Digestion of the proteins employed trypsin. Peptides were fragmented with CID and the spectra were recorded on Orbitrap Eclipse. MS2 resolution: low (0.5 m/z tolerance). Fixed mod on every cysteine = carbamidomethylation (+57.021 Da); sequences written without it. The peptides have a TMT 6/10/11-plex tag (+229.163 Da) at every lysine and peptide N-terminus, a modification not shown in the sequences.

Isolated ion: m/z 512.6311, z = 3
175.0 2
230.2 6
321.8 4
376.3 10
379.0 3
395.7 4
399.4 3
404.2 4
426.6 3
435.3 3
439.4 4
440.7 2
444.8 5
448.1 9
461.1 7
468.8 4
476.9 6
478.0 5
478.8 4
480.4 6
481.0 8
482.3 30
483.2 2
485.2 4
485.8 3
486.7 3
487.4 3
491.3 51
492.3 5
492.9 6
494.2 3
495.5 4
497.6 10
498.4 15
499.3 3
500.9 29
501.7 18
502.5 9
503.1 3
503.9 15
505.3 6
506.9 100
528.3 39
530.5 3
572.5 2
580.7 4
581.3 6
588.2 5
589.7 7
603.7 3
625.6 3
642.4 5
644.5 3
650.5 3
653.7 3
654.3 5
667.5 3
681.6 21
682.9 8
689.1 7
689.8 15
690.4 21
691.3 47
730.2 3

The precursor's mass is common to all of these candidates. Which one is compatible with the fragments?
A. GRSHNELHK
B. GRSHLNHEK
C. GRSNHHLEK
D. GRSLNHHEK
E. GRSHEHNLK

B.

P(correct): 0.99
Matched peaks: 376.3 -> y(1); 448.1 -> b(6) 2+; 503.9 -> y(6) 2+; 505.3 -> y(2); 506.9 -> parent-H2O 3+; 642.4 -> y(3); 667.5 -> b(4)